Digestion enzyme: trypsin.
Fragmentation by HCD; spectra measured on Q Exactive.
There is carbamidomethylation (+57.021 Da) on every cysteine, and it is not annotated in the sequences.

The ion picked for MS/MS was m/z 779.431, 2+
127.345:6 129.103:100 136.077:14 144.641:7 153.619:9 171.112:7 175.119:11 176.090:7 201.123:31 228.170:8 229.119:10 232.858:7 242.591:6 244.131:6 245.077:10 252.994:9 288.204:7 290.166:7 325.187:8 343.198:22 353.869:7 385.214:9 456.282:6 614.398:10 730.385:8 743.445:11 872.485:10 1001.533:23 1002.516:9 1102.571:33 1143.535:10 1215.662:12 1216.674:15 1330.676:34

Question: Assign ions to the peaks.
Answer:
ion	m/z
y1	175.12
y2	288.20
y5	614.40
y6	743.45
y7	872.49
y8	1001.53
y9	1102.57
y10	1215.66
y11	1330.68
b2	228.17
b3	343.20
b4	456.28
b3-H2O	325.19
int(DL-CO)	201.12
int(DL)	229.12
int(KD)	244.13
y10 M+1	1216.67

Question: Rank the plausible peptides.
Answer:
1. VKDLTEEEVNLLR: 99%